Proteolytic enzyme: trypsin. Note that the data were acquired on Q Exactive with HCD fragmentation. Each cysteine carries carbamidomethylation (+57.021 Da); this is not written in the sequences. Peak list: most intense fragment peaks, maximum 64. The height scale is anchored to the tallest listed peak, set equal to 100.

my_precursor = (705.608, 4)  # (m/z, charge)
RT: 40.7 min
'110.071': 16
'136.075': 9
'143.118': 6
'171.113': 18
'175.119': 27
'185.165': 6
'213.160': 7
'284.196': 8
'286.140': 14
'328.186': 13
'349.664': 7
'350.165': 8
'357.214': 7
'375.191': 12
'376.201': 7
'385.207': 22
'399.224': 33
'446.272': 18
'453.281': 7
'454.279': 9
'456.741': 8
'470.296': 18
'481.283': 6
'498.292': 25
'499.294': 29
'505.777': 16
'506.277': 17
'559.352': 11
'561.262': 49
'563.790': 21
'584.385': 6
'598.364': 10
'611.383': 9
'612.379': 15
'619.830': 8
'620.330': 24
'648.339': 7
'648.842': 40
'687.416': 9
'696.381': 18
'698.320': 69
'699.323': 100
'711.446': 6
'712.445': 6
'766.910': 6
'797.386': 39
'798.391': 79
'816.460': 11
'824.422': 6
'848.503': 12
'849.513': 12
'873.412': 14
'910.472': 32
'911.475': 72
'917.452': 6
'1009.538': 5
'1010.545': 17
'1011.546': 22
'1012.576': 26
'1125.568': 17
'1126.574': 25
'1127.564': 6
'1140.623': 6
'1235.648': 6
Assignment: VYTHDSIGLGEDGPTHQPVEQLASLR
Estimated confidence: 0.90
Theoretical neutral mass: 2818.3886 Da | Explained intensity: 21% | Bonds covered: 11 of 25 | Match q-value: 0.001 | Cleavage: one end was not made by the enzyme
Marked peaks:
imm. H 110.071
imm. Y 136.075
y1 175.119
internal IGL 284.196
y4 446.272
y5 559.352
y6 687.416
y14^2 766.910
b7-H2O 798.391
y7 816.460
y15^2 824.422
b8 873.412
y17^2 917.452
y9 1012.576
y10 1140.623